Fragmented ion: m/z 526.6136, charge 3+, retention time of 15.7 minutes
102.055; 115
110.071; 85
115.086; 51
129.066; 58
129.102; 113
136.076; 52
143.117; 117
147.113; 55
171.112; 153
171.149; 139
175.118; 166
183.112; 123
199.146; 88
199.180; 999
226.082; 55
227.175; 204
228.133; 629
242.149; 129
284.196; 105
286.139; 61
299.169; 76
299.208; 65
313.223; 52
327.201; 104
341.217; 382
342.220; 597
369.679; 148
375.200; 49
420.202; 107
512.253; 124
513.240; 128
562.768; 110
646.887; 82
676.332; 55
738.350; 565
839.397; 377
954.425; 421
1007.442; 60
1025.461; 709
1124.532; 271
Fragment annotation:
102.055 → immonium E
110.071 → immonium H
129.066 → internal-GA
143.117 → internal-IG-CO
171.112 → internal-IG
175.118 → y1
199.180 → a2
227.175 → b2
228.133 → internal-GAV
242.149 → internal-IGA
284.196 → b3
286.139 → internal-VAD
327.201 → internal-GAVV
341.217 → internal-IGAV
369.679 → y6^2+
375.200 → y3
420.202 → y7^2+
512.253 → y4
513.240 → y9^2+
562.768 → y10^2+
676.332 → y13^2+
738.350 → y6
839.397 → y7
954.425 → y8
1007.442 → y9-H2O
1025.461 → y9
1124.532 → y10
Putative peptide: IIGAVVADTPEHAER
How sure: very strong, 99%
Formula: C68H112N20O23 | Explained intensity: 81% | Precursor neutral mass: 1576.819 Da | Cleavage: one end was not made by the enzyme

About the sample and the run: The digesting enzyme was trypsin. The mass spectrometer used for acquisition was Orbitrap Exploris 480.